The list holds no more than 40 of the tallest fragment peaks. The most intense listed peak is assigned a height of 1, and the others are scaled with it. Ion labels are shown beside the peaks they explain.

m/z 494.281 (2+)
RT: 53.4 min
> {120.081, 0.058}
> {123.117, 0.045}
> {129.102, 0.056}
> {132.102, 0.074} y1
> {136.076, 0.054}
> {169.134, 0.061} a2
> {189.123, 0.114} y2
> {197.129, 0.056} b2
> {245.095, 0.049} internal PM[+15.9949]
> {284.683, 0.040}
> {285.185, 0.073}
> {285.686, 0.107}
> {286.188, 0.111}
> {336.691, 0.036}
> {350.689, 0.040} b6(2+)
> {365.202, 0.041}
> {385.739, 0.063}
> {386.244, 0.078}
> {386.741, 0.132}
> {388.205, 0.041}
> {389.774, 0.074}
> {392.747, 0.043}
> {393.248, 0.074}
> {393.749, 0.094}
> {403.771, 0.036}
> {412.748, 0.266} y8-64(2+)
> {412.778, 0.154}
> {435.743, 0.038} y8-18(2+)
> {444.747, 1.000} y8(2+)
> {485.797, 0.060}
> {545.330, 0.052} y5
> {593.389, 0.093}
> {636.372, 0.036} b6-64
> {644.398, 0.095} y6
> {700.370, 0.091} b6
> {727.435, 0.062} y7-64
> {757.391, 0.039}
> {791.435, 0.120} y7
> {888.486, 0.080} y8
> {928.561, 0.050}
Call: VPM[+15.9949]VKEVGL 0.99
Formula: C44H78N10O13S | Theoretical neutral mass: 986.5471 Da | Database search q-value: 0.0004 | Protein match: Focal adhesion kinase 1 (PTK2, Q05397) | Neutral mass: 986.547 Da | Order not fixed by the main ion series: K5-E6

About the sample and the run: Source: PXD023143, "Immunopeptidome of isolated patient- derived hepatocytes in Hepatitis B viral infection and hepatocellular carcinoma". Material from Homo sapiens was analysed. Recorded for this sample: extract: HLA-I bound peptides (immunoprecipitation). The peptides went into the measurement without being digested by a protease. Instrument used: Orbitrap Fusion Lumos. Fragmentation used: HCD.